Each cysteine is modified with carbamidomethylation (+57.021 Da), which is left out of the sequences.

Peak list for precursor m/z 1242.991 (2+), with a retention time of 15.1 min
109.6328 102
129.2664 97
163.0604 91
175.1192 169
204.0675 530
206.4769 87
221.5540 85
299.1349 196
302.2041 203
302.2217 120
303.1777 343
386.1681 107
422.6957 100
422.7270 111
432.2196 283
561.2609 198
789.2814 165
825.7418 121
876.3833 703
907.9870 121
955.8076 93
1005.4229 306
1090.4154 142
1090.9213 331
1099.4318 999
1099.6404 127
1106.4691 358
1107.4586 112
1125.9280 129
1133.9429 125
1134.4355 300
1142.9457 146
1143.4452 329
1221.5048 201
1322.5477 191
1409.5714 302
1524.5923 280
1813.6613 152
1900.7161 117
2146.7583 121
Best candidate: EASPSNSCQDSTDTESNNEEQR, probability 99%
Modifications: only the fixed ones
Chemical formula: C92H145N31O48S
Theoretical neutral mass: 2483.9579 Da
Matched intensity: 68%
Taxon: Homo sapiens
Measured neutral mass: 2483.967 Da
Peak assignments:
109.6328 102 ?
129.2664 97 ?
163.0604 91 ?
175.1192 169 y1
204.0675 530 ?
206.4769 87 ?
221.5540 85 ?
299.1349 196 internal PSN
302.2041 203 ?
302.2217 120 ?
303.1777 343 y2
386.1681 107 internal SPSN
422.6957 100 ?
422.7270 111 ?
432.2196 283 y3
561.2609 198 y4
789.2814 165 ?
825.7418 121 ?
876.3833 703 y7
907.9870 121 ?
955.8076 93 ?
1005.4229 306 y8
1090.4154 142 y19-H2O++
1090.9213 331 y19-NH3++
1099.4318 999 y19++
1099.6404 127 ?
1106.4691 358 y9
1107.4586 112 ?
1125.9280 129 ?
1133.9429 125 y20-H2O++
1134.4355 300 y20-NH3++
1142.9457 146 y20++
1143.4452 329 y20++ M+1
1221.5048 201 y10
1322.5477 191 y11
1409.5714 302 y12
1524.5923 280 y13
1813.6613 152 ?
1900.7161 117 ?
2146.7583 121 ?

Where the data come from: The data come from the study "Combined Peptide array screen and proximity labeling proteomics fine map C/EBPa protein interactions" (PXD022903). The sample originates from Homo sapiens. Sample conditions: strain: NB4; material: cells; extract: neutravidin pulldown of biotinylated proteins; method: BioID, label-free DDA, Q Exactive HF-X. Digested with trypsin. The experiment used HCD for fragmentation.